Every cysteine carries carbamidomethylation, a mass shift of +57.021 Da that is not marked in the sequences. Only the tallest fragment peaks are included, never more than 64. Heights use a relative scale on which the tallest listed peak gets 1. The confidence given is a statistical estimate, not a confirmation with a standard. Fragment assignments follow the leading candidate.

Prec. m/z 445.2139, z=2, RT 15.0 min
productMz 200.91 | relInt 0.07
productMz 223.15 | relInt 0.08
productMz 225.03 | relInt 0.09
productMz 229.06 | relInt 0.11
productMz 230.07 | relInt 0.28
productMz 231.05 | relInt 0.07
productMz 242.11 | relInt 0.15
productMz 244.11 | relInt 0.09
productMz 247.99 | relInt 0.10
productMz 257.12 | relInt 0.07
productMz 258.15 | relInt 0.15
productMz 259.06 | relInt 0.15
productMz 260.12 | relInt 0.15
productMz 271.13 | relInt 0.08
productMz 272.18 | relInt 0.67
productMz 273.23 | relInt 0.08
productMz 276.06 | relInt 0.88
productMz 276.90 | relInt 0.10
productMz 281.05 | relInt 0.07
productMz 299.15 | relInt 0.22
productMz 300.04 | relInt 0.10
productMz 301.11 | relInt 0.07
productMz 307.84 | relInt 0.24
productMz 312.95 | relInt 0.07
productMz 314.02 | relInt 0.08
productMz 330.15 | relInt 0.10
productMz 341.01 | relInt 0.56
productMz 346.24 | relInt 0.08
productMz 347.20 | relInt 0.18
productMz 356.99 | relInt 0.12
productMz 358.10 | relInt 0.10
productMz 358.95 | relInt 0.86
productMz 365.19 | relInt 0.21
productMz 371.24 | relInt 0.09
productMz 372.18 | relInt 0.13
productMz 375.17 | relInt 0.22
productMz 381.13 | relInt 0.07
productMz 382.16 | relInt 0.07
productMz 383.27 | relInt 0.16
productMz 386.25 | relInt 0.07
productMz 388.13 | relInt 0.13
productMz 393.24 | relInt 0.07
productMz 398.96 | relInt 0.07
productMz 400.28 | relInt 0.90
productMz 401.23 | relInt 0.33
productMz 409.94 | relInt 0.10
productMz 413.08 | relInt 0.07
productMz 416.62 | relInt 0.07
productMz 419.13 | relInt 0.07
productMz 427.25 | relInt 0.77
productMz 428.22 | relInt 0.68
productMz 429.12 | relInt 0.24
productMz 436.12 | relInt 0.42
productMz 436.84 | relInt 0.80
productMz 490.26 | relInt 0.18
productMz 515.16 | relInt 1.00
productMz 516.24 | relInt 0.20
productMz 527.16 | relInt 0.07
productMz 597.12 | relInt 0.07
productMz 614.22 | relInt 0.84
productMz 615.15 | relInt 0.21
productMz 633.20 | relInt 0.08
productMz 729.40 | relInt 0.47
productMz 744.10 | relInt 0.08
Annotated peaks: 272.18 is y2, 400.28 is y3, 515.16 is y4, 614.22 is y5, 307.84 is y5 2+, 729.40 is y6, 365.19 is y6 2+, 276.06 is b2, 375.17 is b3, 490.26 is b4, 383.27 is y3-NH3, 247.99 is a2, 347.20 is a3, 258.15 is b2-H2O or y4 2+, 436.12 is precursor-H2O 2+, 401.23 is y3 isotope, 516.24 is y4 isotope, 615.15 is y5 isotope
What it could be: {"CDVDKPR": "99%"}
Formula: C35H60N12O13S | Explained intensity: 49% | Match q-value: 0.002 | Taxon: Bacillus subtilis | Measured neutral mass: 888.413 Da | Order not shown by the fragments: P6-R7

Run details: Taxonomy: Bacillus subtilis subsp. subtilis NCIB 3610 = ATCC 6051 = DSM 10. The sample: strain: NCIB 3610; material: pellicle biofilm cells; time: 28 h. Proteolysis was carried out with trypsin. Fragmentation was carried out by HCD. Fragments were measured at unit resolution, so match them within 0.5 m/z.